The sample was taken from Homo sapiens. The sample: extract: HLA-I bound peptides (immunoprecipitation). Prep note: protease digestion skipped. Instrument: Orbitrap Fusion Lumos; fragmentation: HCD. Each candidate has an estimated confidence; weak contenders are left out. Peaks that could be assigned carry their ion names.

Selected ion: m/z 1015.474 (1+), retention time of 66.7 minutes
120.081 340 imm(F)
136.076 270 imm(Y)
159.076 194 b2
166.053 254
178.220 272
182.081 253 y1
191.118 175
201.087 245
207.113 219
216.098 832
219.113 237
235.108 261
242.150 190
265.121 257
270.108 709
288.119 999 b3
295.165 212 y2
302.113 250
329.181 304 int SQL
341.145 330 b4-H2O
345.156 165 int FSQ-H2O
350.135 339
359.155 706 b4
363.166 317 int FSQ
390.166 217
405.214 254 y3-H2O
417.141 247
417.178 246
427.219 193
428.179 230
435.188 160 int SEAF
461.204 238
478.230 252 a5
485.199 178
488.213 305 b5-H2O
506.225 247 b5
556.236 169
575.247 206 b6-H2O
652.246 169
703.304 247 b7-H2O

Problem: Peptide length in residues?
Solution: 9 amino acid residues.

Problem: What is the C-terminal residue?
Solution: Tyrosine, Y.

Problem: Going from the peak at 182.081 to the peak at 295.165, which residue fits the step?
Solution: The observed gap, 113.084, agrees with the residue mass of leucine or isoleucine (L/I), 113.084.

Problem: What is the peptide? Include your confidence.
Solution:
1) ASEAFSQLY (99%)

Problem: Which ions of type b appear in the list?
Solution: b2, b3, b4 and b5.